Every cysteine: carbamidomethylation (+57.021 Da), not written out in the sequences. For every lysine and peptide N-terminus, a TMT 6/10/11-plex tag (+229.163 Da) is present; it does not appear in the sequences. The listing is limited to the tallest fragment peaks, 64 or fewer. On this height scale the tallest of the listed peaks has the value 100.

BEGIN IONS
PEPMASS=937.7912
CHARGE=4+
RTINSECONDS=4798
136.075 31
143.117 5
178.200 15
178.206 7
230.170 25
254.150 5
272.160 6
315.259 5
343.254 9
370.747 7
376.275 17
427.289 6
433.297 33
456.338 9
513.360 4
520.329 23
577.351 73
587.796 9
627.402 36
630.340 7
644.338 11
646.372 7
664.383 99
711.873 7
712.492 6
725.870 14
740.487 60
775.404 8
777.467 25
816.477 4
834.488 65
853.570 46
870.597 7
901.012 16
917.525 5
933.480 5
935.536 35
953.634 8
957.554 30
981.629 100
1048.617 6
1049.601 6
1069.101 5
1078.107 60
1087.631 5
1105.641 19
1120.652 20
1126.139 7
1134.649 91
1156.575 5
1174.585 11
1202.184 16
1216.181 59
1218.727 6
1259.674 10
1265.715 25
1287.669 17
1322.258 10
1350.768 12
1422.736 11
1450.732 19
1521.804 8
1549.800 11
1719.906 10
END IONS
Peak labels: {"376.275": "y1+", "433.297": "y2+", "520.329": "y3+", "577.351": "y4+", "664.383": "y5+", "777.467": "y6+", "834.488": "y7+", "935.536": "y8+", "1048.617": "y9+", "1105.641": "y10+", "1218.727": "y11+", "343.254": "b1+", "456.338": "b2+", "513.360": "b3+", "627.402": "b4+", "740.487": "b5+", "853.570": "b6+", "981.629": "b7+", "901.012": "b14++", "957.554": "b15++", "1049.601": "b17++", "1078.107": "b18++", "1134.649": "b19++", "1216.181": "b20++", "1265.715": "b21++", "1322.258": "b22++", "1350.768": "b23++", "646.372": "y5-H2O+", "816.477": "y7-H2O+", "917.525": "y8-H2O+", "1069.101": "b18-H2O++", "1126.139": "b19-NH3++", "315.259": "a1+", "712.492": "a5+", "953.634": "a7+", "254.150": "int. GLT-H2O", "272.160": "int. GLT", "136.075": "imm. Y", "230.170": "whole tag"}
Possible identities:
- ILGNLLQPPNERPELPSGLYVLGLTGISGSGK [0.99]
PTMs: only the fixed ones | Theoretical neutral mass: 3747.1340 Da | Precursor error: +0.4 ppm | From protein: Bifunctional coenzyme A synthase (Coasy, Q9DBL7) | Protein's organism: Mus musculus

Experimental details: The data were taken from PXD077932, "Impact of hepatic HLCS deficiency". In terms of species, the sample is from Mus musculus. Conditions of this sample: run type: fraction series; material: liver; genotype: Hlcs floxed; time: 24 h fasted; tmt mix: eGFP-injected control and iCre-injected Hlcs liver knockout; fraction: 24. The sample was digested using trypsin. How were the spectra acquired? On Orbitrap Fusion Lumos, using HCD.